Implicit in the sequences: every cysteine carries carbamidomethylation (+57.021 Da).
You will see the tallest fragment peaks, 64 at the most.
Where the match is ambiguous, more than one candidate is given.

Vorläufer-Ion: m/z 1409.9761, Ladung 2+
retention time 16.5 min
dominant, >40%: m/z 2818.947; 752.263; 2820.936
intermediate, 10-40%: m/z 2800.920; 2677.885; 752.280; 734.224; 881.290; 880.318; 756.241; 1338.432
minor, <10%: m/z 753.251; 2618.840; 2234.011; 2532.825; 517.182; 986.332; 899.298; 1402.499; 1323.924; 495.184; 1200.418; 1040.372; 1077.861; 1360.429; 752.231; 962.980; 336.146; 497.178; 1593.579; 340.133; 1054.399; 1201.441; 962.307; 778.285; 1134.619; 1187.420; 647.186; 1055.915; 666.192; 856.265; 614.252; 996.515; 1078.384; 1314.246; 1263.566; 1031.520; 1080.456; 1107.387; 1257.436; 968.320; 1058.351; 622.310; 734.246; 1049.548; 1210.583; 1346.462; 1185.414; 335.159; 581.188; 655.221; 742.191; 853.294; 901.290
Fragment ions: {"y(3)": 495.18, "b(6)-H2O": 647.19, "b(7)-H2O": 734.22, "b(7)": 752.23, "y(5)": 752.26, "y(6)": 880.32, "b(8)-H2O": 881.29, "b(8)": 899.30, "b(9)-H2O": 968.32, "b(9)": 986.33, "y(18)++": 1077.86, "y(23)++": 1338.43, "y(22)": 2618.84}
Sequences that fit:
#1 [Acetyl]-TGSCCGSFSSQSCGGGCCQPCCCR (near certain, 99%)
Mods: acetylation on the N-terminus; Monoisotopic mass: 2817.9209 Da; Intensity explained: 29%; Protein: Keratin associated protein 2-21 (Krtap2-4, Q9D3H4); Precursor neutral mass: 2817.938 Da; Order taken from the database: S3-G6, S10-C18, P20-C21, C22-R24

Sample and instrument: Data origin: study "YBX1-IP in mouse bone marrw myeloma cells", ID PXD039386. Species sampled: Mus musculus. Sample details: material: bone marrow myeloma cells; treatment: immunoprecipitation with anti-YBX1 antibody; extract: YBX1 immunoprecipitate, in-gel trypsin digest. Enzymatic digestion was performed using trypsin. Which instrument and fragmentation? Q Exactive HF and CID.